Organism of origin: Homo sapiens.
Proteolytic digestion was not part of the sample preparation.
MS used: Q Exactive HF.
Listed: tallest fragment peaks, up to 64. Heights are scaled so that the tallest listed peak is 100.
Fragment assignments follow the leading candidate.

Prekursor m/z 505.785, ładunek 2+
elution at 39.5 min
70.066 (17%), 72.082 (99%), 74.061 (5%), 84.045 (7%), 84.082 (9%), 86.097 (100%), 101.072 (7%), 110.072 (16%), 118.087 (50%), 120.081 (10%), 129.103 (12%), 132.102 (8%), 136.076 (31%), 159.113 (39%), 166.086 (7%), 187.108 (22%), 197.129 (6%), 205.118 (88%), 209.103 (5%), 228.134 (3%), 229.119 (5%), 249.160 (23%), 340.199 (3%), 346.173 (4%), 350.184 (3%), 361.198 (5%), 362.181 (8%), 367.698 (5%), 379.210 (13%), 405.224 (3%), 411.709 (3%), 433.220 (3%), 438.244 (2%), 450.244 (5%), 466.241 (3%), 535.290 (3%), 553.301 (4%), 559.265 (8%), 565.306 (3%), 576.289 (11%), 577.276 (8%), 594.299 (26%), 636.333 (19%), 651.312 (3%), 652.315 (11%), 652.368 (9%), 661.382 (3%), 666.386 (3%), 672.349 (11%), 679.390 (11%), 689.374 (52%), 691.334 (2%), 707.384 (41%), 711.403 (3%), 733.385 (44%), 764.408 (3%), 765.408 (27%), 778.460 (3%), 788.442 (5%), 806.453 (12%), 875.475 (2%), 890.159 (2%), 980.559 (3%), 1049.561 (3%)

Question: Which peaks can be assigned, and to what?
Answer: 118.087 -> y1; 205.118 -> y2; 379.210 -> b3; 450.244 -> b4; 594.299 -> b6; 707.384 -> b7; 806.453 -> b8; 187.108 -> y2-H2O; 361.198 -> b3-H2O; 362.181 -> b3-NH3; 433.220 -> b4-NH3; 576.289 -> b6-H2O; 577.276 -> b6-NH3; 689.374 -> b7-H2O; 788.442 -> b8-H2O; 875.475 -> b9-H2O; 438.244 -> b9-H2O(2+); 101.072 -> a1; 679.390 -> a7; 778.460 -> a8; 209.103 -> int. HA; 72.082 -> immonium V; 84.045 -> immonium Q-NH3; 86.097 -> immonium L/I; 110.072 -> immonium H

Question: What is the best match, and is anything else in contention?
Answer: QLHAGSLVSV 99%